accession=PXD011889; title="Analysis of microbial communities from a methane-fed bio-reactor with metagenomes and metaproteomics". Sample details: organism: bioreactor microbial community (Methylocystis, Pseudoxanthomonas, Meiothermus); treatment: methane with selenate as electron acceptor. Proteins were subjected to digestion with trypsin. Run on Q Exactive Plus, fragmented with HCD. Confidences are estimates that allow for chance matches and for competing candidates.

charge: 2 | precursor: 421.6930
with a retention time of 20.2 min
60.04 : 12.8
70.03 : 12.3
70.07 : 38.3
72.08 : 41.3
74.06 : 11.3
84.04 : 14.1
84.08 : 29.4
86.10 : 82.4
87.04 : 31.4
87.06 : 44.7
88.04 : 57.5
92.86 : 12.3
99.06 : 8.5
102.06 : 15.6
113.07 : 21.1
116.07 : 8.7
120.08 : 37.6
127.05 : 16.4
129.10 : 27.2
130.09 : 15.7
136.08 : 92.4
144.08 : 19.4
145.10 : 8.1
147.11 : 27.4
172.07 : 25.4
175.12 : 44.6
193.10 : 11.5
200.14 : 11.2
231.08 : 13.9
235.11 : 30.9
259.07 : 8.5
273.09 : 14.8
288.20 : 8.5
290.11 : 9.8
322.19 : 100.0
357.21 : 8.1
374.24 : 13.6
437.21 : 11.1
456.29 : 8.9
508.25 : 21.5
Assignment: NGYADFR 0.98
PTMs: none
Chemical formula: C37H51N11O12
Calculated monoisotopic mass: 841.3719 Da
Intensity explained: 44%
Neutral mass: 841.371 Da
Order taken from the database: N1-G2
Fragment assignments: a1 = 87.06 | imm(D) = 88.04 | imm(F) = 120.08 | imm(Y) = 136.08 | a2 = 144.08 | b2 = 172.07 | y1 = 175.12 | y2 = 322.19 | y3 = 437.21 | y4 = 508.25